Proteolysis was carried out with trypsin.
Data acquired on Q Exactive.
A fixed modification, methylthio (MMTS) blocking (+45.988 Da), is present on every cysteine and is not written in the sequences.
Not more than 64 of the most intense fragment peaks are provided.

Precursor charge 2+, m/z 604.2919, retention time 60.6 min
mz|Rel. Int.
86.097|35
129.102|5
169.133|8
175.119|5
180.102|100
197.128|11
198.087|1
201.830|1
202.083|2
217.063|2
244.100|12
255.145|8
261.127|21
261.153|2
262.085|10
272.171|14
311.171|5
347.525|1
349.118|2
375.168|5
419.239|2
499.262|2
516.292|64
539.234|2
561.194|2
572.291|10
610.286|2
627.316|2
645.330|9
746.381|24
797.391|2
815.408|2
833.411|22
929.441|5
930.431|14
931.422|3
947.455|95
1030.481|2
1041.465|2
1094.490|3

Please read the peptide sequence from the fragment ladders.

Neutral precursor mass: 1206.569 Da, from m/z 604.2919 at charge 2+.

Starting from water plus a proton (19.018), the y series reads from the C-terminus:
y1 175.119: +156.101 = R
y2 272.171: +97.052 = P
y3 419.239: +147.068 = F
y4 516.292: +97.053 = P
y5 645.330: +129.038 = E
y6 746.381: +101.051 = T
y7 833.411: +87.030 = S
y8 947.455: +114.044 = N
y9 1094.490: +147.035 = M(+15.99)
The whole peptide (MH+) lies 113.09 above the last y ion, matching L/I

Reading the b ions from the N-terminus, with a proton (1.007) as the start:
b2 261.127: +260.120 = a gap that fits L/I + M(+15.99), or P + Y (order open)
b3 375.168: +114.041 = N

The assignment is LM[Oxidation]NSTEPFPR, and calculation gives its mass as 1206.570 Da. The ladders do not distinguish L from I.

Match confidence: 99%
Ion assignments: 175.12 y(1); 272.17 y(2); 419.24 y(3); 516.29 y(4); 645.33 y(5); 746.38 y(6); 833.41 y(7); 947.46 y(8); 1094.49 y(9); 261.13 b(2); 375.17 b(3); 255.15 y(2)-NH3; 499.26 y(4)-NH3; 627.32 y(5)-H2O; 815.41 y(7)-H2O; 929.44 y(8)-H2O; 930.43 y(8)-NH3; 539.23 y(9)-NH3²⁺; 197.13 b(2)-CH4SO; 311.17 b(3)-CH4SO; 572.29 precursor-CH4SO²⁺; 202.08 internal NS; 262.09 internal M[Oxidation]N; 349.12 internal M[Oxidation]NS; 86.10 imm(L/I)